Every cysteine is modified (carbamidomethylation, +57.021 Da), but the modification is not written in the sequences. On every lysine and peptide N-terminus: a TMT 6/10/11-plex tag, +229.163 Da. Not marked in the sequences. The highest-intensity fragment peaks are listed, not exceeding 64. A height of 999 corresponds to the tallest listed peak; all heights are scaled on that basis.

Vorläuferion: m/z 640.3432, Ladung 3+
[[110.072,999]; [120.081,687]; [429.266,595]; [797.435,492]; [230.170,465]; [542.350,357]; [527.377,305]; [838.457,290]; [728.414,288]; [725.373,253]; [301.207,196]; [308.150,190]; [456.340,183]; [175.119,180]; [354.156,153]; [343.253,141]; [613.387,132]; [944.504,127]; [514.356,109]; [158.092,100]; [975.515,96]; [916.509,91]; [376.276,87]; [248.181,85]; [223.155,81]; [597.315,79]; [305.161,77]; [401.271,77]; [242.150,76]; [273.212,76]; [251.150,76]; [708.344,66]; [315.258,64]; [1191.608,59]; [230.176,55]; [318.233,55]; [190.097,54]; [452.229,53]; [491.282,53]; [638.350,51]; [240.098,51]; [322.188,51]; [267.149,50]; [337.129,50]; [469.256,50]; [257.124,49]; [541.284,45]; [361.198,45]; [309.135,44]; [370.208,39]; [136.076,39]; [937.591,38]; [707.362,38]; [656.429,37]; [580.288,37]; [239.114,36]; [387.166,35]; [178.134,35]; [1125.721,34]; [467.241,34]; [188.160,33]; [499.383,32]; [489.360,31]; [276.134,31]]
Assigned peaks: 175.119 y1, 322.188 y2, 469.256 y3, 597.315 y4, 725.373 y5, 838.457 y6, 975.515 y7, 1191.608 y9, 301.207 b1, 429.266 b2, 542.350 b3, 613.387 b4, 728.414 b5, 797.435 b6, 944.504 b7, 541.284 b8(2+), 158.092 y1-17, 305.161 y2-17, 452.229 y3-17, 580.288 y4-17, 708.344 y5-17, 273.212 a1, 401.271 a2, 514.356 a3, 916.509 a7, 223.155 int. HL-28, 242.150 int. QL, 251.150 int. HL, 257.124 int. QQ, 276.134 int. QF, 354.156 int. S[-18.0106]FH, 370.208 int. LQQ, 467.241 int. S[-18.0106]FHL, 110.072 imm(H), 120.081 imm(F), 230.170 cleaved tag
Sequence: AQLADS[-18.0106]FHLQQFFR (confidence 90%)
Chemical formula: C87[13C]4H132N23[15N]O22
Monoisotopic mass: 1918.0053 Da
Precursor mass error: +1.3 ppm
Intensity explained: 77%
Protein: Spectrin alpha chain, non-erythrocytic 1 (SPTAN1, Q13813)
Species: Homo sapiens
Neutral mass: 1918.008 Da
Residues whose order the peaks leave open: none

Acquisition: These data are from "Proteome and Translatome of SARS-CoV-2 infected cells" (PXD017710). The biological material was derived from Homo sapiens. The sample: run type: fraction series; material: cells; fraction: 8. Enzyme: trypsin. The measurements used Q Exactive HF as the mass spectrometer and HCD for fragmentation.